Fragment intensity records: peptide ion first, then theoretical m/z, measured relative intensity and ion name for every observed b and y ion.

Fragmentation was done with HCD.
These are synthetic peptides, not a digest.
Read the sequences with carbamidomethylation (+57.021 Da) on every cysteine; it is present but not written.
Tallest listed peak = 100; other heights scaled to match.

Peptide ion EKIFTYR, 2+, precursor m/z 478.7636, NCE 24
175.1190	5	y1
258.1448	10	b2
338.1823	10	y2
350.1949	2	y5++
371.2289	25	b3
414.2423	18	y6++
439.2299	35	y3
518.2973	2	b4
586.2984	99	y4
699.3824	100	y5

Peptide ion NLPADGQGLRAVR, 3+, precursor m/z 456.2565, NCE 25
228.1343	6	b2
428.7592	7	y8++
486.2727	4	y9++
521.7913	7	y10++
570.3176	100	y11++

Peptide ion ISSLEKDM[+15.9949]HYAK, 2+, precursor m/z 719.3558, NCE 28
147.1128	17	y1
201.1234	21	b2
218.1499	45	y2
381.2133	38	y3
529.2527	28	b9++
610.7844	41	b10++
619.2977	90	y10++
646.3030	72	b11++
662.8137	100	y11++
665.3076	31	y5
773.4039	28	b7
780.3345	31	y6
908.4294	38	y7
1037.4720	31	y8
1057.4983	17	b9
1150.5562	10	y9
1220.5616	31	b10

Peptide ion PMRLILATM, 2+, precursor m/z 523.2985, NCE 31
150.0583	55	y1
229.1005	1	b2
251.1060	71	y2
306.1885	10	b5++
322.1431	5	y3
362.7306	17	b6++
385.2016	4	b3
398.2491	17	b7++
448.7729	10	b8++
498.2857	5	b4
611.3698	30	b5
724.4539	48	b6
795.4910	100	b7
817.4964	3	y7
896.5386	32	b8
948.5369	4	y8

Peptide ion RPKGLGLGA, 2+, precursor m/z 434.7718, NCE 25
147.0764	68	y2
254.1611	41	b2
260.1605	15	y3
276.6844	7	b5++
305.1952	6	b6++
317.1819	8	y4
361.7372	100	b7++
382.2561	19	b3
390.2480	32	b8++
430.2660	2	y5
439.2776	10	b4
487.2875	3	y6
552.3616	47	b5
609.3831	49	b6
615.3824	25	y7
712.4352	10	y8
722.4672	89	b7
779.4886	7	b8

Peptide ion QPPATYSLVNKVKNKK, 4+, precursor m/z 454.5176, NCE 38
147.1128	100	y1
226.1186	46	b2
275.2078	33	y2
323.1714	6	b3
372.7581	8	y6++
389.2507	27	y3
429.7796	19	y7++
479.3138	35	y8++
495.2562	6	b5
517.3456	23	y4
535.8558	19	y9++
579.3719	33	y10++
616.4141	25	y5
660.9036	8	y11++
711.4274	4	y12++
744.5090	15	y6
746.9459	6	y13++
858.5519	27	y7
957.6204	15	y8

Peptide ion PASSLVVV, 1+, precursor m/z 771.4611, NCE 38
169.0972	91	b2
256.1292	100	b3
343.1612	91	b4
456.2453	66	b5
555.3137	15	b6

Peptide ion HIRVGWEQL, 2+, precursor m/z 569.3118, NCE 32
132.1019	15	y1
251.1503	30	b2
260.1605	11	y2
282.1743	4	b5++
375.2139	25	b6++
389.2031	1	y3
407.2514	17	b3
439.7352	88	b7++
503.7645	88	b8++
506.3198	6	b4
563.3412	15	b5
731.3723	3	y6
749.4205	45	b6
878.4631	100	b7
887.4734	66	y7
1000.5574	48	y8
1006.5217	17	b8

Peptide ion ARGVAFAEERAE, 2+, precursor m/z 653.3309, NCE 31
228.1455	50	b2
285.1670	9	b3
337.1927	7	b7++
375.1987	84	y3
384.2354	14	b4
401.7140	11	b8++
455.2725	15	b5
466.2352	21	b9++
504.2412	63	y4
602.3409	21	b6
617.8124	15	y11++
633.2839	19	y5
673.3780	26	b7
704.3210	42	y6
802.4206	71	b8
851.3893	49	y7
922.4265	71	y8
931.4632	79	b9
1078.5164	100	y10